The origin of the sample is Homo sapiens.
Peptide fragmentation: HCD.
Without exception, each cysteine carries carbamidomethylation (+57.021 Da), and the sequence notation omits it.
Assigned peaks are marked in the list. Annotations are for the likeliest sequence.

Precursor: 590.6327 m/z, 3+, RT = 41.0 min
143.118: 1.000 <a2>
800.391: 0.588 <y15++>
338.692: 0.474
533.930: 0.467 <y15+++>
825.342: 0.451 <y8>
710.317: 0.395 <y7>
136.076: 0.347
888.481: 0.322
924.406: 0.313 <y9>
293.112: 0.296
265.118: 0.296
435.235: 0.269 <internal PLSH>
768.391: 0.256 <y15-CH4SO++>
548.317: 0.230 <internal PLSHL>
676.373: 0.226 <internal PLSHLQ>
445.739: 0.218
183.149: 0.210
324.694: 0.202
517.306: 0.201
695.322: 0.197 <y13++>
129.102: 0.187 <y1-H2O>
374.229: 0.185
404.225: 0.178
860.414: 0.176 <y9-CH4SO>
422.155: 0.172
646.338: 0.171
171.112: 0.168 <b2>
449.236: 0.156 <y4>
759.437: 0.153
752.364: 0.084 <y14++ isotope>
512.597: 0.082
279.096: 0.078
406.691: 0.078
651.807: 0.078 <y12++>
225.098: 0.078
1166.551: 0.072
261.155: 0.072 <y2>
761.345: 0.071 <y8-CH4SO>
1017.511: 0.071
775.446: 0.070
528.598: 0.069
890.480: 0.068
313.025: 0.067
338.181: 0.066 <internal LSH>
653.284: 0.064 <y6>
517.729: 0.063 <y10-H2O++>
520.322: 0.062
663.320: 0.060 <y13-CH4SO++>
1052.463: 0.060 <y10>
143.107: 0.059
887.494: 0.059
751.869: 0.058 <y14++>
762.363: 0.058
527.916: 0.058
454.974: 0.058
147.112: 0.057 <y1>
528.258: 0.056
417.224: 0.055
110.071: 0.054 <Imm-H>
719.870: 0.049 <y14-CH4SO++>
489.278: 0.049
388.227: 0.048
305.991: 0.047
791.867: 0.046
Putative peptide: GIPLSHLQVDGGM(ox)TSNK - very high, 99%
Modifications: oxidation on M13
Backbone bonds with an ion: 12 of 16
Neutral mass: 1768.876 Da
Stretches of unproven order: G1-I2, H6-L7, G12-M13, T14-S15